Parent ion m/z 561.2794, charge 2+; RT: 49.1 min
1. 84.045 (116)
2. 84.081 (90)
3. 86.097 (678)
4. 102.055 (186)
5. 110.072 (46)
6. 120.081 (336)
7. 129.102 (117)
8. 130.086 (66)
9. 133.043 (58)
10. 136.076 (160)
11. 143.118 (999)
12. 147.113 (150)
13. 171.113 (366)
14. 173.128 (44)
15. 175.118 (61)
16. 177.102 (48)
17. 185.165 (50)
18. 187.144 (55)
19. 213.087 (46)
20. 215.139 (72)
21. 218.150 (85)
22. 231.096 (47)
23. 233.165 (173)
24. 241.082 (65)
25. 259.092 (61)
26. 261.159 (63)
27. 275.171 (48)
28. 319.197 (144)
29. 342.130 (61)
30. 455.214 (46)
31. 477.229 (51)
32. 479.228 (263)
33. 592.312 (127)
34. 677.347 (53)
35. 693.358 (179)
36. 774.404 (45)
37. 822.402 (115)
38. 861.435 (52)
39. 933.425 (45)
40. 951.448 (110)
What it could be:
1. GLEETIC(+57.02)TAK: 99%
Modifications: carbamidomethylation on C7
Chemical formula: C46H80N12O18S
Theoretical neutral mass: 1120.5434 Da
Precursor mass error: +0.7 ppm
Backbone bonds with an ion: 8 of 9
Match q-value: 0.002
Peptide ends: one end was not made by the enzyme
Residues the ladder does not order: G1-L2
Peak identities: {"143.118": "a2", "86.097": "L/I immonium", "171.113": "b2", "479.228": "y4", "102.055": "E immonium", "693.358": "y6", "147.113": "y1", "319.197": "y3", "592.312": "y5", "129.102": "y1-H2O", "84.045": "E-H2O immonium", "822.402": "y7", "951.448": "y8", "84.081": "K-NH3 immonium", "218.150": "y2", "215.139": "int. TI", "130.086": "y1-NH3", "241.082": "int. EE-H2O", "259.092": "int. EE", "133.043": "C(cam) immonium", "187.144": "int. TI-CO", "231.096": "int. ET", "213.087": "int. ET-H2O", "933.425": "y8-H2O"}

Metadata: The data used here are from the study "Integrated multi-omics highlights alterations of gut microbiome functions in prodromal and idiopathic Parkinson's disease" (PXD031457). Sample conditions: organism: human gut metagenome; material: feces. Proteins were subjected to digestion with trypsin. MS instrument: Q Exactive HF.